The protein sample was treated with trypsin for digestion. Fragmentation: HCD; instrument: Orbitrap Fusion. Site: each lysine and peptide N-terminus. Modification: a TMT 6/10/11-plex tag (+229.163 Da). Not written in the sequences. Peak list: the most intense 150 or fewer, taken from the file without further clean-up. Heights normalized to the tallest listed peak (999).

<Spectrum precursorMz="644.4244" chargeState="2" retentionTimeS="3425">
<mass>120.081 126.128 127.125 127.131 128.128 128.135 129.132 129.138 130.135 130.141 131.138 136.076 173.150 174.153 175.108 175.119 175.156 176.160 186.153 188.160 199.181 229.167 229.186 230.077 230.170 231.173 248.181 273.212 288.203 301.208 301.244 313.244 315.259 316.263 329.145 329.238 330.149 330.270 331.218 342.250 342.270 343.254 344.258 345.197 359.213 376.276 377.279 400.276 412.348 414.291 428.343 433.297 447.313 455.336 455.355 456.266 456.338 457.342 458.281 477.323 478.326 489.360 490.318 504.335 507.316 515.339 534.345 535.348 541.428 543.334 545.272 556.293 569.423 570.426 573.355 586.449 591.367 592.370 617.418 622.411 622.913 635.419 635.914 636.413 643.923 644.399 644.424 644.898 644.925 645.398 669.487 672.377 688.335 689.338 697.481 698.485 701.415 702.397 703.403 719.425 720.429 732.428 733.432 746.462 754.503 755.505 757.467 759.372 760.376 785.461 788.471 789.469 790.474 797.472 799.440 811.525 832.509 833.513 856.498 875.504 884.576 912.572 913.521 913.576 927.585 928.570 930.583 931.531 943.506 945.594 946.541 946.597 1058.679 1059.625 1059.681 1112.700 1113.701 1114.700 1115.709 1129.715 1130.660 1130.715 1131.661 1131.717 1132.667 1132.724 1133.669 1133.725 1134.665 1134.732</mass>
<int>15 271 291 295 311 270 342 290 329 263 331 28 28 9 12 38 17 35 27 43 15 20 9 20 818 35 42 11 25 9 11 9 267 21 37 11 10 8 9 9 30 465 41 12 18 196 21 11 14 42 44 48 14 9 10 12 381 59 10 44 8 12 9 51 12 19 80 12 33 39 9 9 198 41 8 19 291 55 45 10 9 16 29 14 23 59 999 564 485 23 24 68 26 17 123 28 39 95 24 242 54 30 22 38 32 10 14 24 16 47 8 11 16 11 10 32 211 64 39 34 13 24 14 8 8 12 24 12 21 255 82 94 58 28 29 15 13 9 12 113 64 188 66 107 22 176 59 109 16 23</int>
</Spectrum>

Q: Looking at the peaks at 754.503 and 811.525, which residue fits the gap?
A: The residue mass of glycine (G) is 57.021, which matches the gap of 57.022.

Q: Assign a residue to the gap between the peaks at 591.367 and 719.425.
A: The gap is 128.058, which matches glutamine (Q), residue mass 128.059.

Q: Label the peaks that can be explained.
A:
mz,ion
376.28,y1 +K
477.32,y2 +T
534.35,y3 +G
591.37,y4 +G
719.43,y5 +Q
832.51,y6 +I
945.59,y7 +L
343.25,b1 +I
456.34,b2 +L
569.42,b3 +I
697.48,b4 +Q
754.50,b5 +G
811.53,b6 +G
912.57,b7 +T
573.36,y4-H2O
701.42,y5-H2O
702.40,y5-NH3
927.59,y7-H2O
928.57,y7-NH3
315.26,a1
428.34,a2
541.43,a3
669.49,a4
884.58,a7
635.42,p-H2O++
635.91,p-NH3++
644.42,p++
230.17,cleaved tag
126.13,tag reporter
127.13,tag reporter
127.13,tag reporter
128.13,tag reporter
128.14,tag reporter
129.13,tag reporter
129.14,tag reporter
130.14,tag reporter
130.14,tag reporter
131.14,tag reporter
231.17,cleaved tag isotope
316.26,a1 isotope
344.26,b1 isotope
377.28,y1 isotope
457.34,b2 isotope
478.33,y2 isotope
535.35,y3 isotope
570.43,b3 isotope
592.37,y4 isotope
636.41,p-NH3++ isotope
644.93,p++ isotope
698.49,b4 isotope
703.40,y5-NH3 isotope
720.43,y5 isotope
755.51,b5 isotope
833.51,y6 isotope
913.58,b7 isotope
946.60,y7 isotope

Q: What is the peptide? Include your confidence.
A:
- ILIQGGTK 99%
Probably co-isolated: IAEELAGK/2 at m/z 644.90, with b2 414.29, y2 433.30, y3 504.34, b3 543.33, y4 617.42, b4 672.38, y5 746.46, b5 785.46, b6 856.50, y6 875.50, b7 913.52, y7 946.54